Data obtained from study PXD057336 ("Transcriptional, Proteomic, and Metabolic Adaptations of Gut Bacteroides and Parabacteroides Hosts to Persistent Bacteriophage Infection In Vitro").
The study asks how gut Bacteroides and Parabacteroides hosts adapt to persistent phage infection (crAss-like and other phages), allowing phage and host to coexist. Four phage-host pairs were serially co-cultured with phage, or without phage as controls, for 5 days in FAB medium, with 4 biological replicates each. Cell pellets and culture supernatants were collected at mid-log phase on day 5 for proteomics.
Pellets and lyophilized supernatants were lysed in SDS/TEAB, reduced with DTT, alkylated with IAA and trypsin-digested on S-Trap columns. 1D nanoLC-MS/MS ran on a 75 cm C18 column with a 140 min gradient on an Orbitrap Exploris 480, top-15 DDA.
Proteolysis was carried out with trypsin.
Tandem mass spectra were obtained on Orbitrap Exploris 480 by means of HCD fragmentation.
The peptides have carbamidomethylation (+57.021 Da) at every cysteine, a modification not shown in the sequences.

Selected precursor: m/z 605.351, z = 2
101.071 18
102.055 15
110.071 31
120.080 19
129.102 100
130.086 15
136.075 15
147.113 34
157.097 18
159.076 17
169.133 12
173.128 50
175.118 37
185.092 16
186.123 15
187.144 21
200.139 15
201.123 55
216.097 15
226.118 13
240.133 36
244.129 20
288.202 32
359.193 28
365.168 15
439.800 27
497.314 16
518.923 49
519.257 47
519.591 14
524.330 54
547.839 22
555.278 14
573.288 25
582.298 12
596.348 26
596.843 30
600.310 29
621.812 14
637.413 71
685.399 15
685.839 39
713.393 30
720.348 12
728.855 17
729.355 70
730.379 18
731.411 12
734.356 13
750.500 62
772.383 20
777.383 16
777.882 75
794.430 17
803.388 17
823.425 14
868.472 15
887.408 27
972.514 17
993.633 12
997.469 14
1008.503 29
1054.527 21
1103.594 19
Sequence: DTDKLIHVLR
Confidence: confident
Chemical formula: C53H92N16O16 | Backbone bonds with an ion: 9 of 9 | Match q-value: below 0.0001 | Observed mass: 1208.687 Da | Residues whose order the peaks leave open: none
Fragment ions:
| m/z | ion |
|---|---|
| 175.118 | y1 |
| 288.202 | y2 |
| 524.330 | y4 |
| 637.413 | y5 |
| 750.500 | y6 |
| 439.800 | y7++ |
| 497.314 | y8++ |
| 547.839 | y9++ |
| 573.288 | b5 |
| 823.425 | b7 |
| 555.278 | b5-H2O |
| 596.348 | precursor-H2O++ |
| 596.843 | precursor-NH3++ |
| 110.071 | imm H |